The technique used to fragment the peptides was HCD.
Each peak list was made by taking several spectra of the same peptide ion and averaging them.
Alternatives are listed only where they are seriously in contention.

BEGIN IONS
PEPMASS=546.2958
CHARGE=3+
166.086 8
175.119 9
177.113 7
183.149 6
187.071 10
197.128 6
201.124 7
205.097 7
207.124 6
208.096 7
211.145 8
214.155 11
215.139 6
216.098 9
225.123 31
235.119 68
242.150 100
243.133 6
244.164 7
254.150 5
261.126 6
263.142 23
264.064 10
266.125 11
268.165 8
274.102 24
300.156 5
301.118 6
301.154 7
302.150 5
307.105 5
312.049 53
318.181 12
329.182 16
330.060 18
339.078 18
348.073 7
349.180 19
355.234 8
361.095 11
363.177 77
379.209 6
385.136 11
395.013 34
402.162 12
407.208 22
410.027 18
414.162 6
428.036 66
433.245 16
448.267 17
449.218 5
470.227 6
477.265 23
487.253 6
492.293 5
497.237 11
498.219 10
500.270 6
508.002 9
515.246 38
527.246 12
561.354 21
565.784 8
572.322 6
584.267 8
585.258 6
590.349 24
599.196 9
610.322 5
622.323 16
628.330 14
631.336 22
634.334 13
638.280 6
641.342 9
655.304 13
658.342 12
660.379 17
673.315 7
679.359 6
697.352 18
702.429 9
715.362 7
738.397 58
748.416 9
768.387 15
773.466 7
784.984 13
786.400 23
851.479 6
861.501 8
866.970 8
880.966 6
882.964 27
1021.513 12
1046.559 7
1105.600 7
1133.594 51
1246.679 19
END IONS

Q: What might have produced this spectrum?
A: IQSGELSAIPHQLIM (confidence 99%)

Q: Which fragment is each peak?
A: y2 263.142, y5 641.342, y6 738.397, y7 851.479, b2 242.150, b3 329.182, b5 515.246, b6 628.330, b7 715.362, b8 786.400, b11 1133.594, b12^2 631.336, y4-NH3 487.253, y10-NH3 1105.600, b2-NH3 225.123, b5-H2O 497.237, b5-NH3 498.219, b6-H2O 610.322, b7-H2O 697.352, b8-H2O 768.387, b12-H2O^2 622.323, b13-NH3^2 679.359, a2 214.155, int SGE 274.102, int GEL 300.156, int QLI 355.234, int PHQ 363.177, int HQL 379.209, int QSGE 402.162, int HQLI 492.293

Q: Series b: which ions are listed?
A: b2, b3, b5, b6, b7, b8, b11 and b12.

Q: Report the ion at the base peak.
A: m/z 242.150 = b2; the first 2 residues (IQ), charge 1+.